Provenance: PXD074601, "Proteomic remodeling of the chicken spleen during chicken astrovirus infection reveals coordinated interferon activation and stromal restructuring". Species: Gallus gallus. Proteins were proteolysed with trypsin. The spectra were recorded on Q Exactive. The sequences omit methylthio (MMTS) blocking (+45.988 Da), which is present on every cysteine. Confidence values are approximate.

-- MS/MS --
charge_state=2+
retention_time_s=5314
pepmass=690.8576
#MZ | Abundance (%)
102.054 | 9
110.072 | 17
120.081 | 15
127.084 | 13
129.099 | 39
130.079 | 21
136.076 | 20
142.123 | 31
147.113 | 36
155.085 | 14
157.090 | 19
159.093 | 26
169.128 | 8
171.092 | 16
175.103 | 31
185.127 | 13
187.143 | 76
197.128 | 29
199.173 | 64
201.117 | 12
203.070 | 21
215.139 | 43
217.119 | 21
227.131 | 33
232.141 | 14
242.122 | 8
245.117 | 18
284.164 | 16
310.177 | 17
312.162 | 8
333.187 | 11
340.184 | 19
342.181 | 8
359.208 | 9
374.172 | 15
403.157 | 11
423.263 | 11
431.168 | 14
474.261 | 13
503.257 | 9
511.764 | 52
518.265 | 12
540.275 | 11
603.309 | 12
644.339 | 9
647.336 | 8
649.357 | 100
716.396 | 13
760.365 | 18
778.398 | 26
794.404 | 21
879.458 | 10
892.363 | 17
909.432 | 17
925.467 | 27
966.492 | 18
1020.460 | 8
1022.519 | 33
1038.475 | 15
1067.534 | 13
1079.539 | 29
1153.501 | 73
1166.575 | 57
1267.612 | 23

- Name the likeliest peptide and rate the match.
  ITSGPFEPELYK
Reliability: firm, 99%

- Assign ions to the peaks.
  {"y1": 147.11, "y2": 310.18, "y3": 423.26, "y5": 649.36, "y6": 778.40, "y7": 925.47, "y8": 1022.52, "y8 2+": 511.76, "y9": 1079.54, "y9 2+": 540.28, "y10": 1166.58, "y11": 1267.61, "b2": 215.14, "b6": 603.31, "b2-H2O": 197.13, "b3-H2O": 284.16, "a2": 187.14, "PEL internal": 340.18, "PFE internal": 374.17, "imm. E": 102.05, "imm. F": 120.08, "imm. Y": 136.08}
Looks chimeric with: IIDEDFELTER, 2+, precursor 690.34. Ions: y5 647.34, y6 794.40, y7 909.43, y8 1038.48, y9 1153.50